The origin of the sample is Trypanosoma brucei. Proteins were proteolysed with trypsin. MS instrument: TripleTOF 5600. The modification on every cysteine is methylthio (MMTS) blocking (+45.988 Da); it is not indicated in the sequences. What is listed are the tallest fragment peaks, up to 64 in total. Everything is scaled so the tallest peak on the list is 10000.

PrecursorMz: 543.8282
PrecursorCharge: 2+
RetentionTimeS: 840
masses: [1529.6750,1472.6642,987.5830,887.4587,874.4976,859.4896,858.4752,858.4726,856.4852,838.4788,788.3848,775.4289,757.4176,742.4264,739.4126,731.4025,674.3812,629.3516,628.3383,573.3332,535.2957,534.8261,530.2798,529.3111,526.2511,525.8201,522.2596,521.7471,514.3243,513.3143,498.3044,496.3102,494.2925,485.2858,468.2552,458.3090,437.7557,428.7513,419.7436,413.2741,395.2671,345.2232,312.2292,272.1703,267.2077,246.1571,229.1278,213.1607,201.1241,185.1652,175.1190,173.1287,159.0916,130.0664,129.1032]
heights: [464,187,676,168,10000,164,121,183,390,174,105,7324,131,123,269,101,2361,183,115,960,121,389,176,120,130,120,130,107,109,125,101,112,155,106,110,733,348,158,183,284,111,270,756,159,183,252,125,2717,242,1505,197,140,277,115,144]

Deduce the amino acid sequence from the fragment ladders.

The precursor has m/z 543.8282 and charge 2+, which gives a neutral mass of 1085.642 Da.

y ions in order from the C-terminus, measured from water plus a proton (19.018):
y1 175.1190: +156.1012 = R
y2 246.1571: +71.0381 = A
y3 345.2232: +99.0661 = V
y4 458.3090: +113.0858 = L/I
y5 573.3332: +115.0242 = D
y6 674.3812: +101.0480 = T
y7 775.4289: +101.0477 = T
y8 874.4976: +99.0687 = V
y9 987.5830: +113.0854 = L/I
From the last y ion to the intact peptide (MH+): 99.07 = V

Here is the b series, read from the N-terminus and starting from a proton (1.007):
b2 213.1607: +212.1534 = a mass that would fit L/I + V
b3 312.2292: +99.0685 = V
b4 413.2741: +101.0449 = T
b5 514.3243: +101.0502 = T
b6 629.3516: +115.0273 = D
b7 742.4264: +113.0748 = L/I
Last b ion to whole peptide (MH+, less water): 326.21 = a gap (residues unknown)

So the match is VLVTTDLVAR, and its mass works out to 1085.644 Da. Note that the steps do not separate L from I.

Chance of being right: 99%
Peaks accounted for:
175.1190,y1 +R
246.1571,y2 +A
345.2232,y3 +V
458.3090,y4 +L
573.3332,y5 +D
674.3812,y6 +T
775.4289,y7 +T
874.4976,y8 +V
437.7557,y8++
987.5830,y9 +L
494.2925,y9++
213.1607,b2 +VL
312.2292,b3 +V
413.2741,b4 +T
514.3243,b5 +T
629.3516,b6 +D
742.4264,b7 +L
229.1278,y2-NH3
757.4176,y7-H2O
856.4852,y8-H2O
428.7513,y8-H2O++
485.2858,y9-H2O++
395.2671,b4-H2O
496.3102,b5-H2O
185.1652,a2
534.8261,precursor-H2O++
173.1287,internal VT-CO
201.1241,internal VT